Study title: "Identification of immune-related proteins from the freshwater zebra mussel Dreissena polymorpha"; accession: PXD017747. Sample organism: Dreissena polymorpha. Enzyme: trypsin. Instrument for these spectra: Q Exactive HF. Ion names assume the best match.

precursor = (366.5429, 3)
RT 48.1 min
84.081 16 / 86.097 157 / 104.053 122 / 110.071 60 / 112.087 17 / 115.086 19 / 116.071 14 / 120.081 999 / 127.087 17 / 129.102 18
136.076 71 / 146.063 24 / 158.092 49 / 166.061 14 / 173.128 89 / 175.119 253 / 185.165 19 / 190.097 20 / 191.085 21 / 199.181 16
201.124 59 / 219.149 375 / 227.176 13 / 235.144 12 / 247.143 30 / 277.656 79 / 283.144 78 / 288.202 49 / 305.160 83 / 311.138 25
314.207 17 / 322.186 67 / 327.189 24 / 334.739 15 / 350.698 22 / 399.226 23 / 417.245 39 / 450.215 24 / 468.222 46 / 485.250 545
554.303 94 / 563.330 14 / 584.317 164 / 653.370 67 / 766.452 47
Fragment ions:
| m/z | ion |
|---|---|
| 175.119 | y1 |
| 86.097 | imm. L/I |
| 104.053 | imm. M |
| 554.303 | y4 |
| 277.656 | y4^2 |
| 653.370 | y5 |
| 110.071 | imm. H |
| 158.092 | y1-NH3 |
| 288.202 | y2 |
| 766.452 | y6 |
| 417.245 | y3 |
| 327.189 | y5^2 |
| 191.085 | a2 |
| 314.207 | internal SLL |
| 112.087 | imm. R-NH3 |
Possible sequences:
- MSLLVHELR: high, 99%
Formula: C48H84N14O13S
Mass error: +0.5 ppm
Organism: Dreissena polymorpha
Neutral mass: 1096.607 Da